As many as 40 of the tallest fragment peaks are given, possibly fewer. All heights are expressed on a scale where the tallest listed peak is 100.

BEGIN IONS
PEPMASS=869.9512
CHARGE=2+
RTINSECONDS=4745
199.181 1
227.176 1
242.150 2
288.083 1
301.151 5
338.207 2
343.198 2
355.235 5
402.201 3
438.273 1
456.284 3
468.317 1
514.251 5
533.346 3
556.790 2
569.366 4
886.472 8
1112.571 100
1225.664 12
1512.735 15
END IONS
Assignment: LLDGDLPEQENVLQR
Confidence in the match: probable, 90%
Modifications: none
Calculated mass: 1737.8897 Da
Error: -1.1 ppm
Bond coverage: 4 of 14
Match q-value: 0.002
Protein: Perilipin-1 (PLIN1, O60240)
Location: 9-23
Taxon: Homo sapiens
Measured neutral mass: 1737.888 Da
Annotation: y9 = 1112.571, y13 = 1512.735, y10 = 1225.664, y7 = 886.472, b5 = 514.251, y9 2+ = 556.790, internal LQ = 242.150, b2 = 227.176, internal DGD = 288.083, a2 = 199.181

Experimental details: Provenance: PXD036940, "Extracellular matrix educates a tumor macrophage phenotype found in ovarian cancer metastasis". The sample originates from Homo sapiens. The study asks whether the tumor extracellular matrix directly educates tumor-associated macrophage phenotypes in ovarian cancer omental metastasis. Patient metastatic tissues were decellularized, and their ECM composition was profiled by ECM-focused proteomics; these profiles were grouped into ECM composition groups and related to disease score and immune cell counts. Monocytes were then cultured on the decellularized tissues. For digestion, trypsin was used. The spectra were recorded on Q Exactive.